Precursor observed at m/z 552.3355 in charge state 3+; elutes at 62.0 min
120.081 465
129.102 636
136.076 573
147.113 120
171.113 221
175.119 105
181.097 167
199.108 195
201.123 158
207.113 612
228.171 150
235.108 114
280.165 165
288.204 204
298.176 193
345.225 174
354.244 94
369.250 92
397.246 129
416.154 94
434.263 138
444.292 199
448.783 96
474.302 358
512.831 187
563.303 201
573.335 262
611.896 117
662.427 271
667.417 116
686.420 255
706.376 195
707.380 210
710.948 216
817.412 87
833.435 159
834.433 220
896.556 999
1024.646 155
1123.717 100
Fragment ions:
175.119,y1
345.225,y3
444.292,y4
573.335,y5
686.420,y6
896.556,y8
448.783,y8²⁺
1024.646,y9
512.831,y9²⁺
1123.717,y10
611.896,y11²⁺
662.427,y12²⁺
710.948,y13²⁺
474.302,y13³⁺
235.108,b2
207.113,a2
171.113,IG internal
181.097,PT-H2O internal
199.108,PT internal
201.123,TV internal
228.171,VK internal
280.165,PTV-H2O internal
298.176,PTV internal
397.246,PTVV internal
136.076,Y immonium
Potential peptides:
* AYPTVVKPILEVIGR 0.99
Theoretical neutral mass: 1653.9818 Da | Bond coverage: 11 of 14 | Order not shown by the fragments: A1-Y2, P8-I9, I13-G14

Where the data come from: Organism: Maribacter sp. MAR_2009_72. Sample details: strain: MAR_2009_72 (DSM 29384); material: cells; medium: HaHa_100V with 0.3 g/L casamino acids; treatment: galactose; dose: 2 g/L; time: harvest at OD600 0.25. Digested with trypsin. MS instrument: Q Exactive HF | fragmentation: HCD.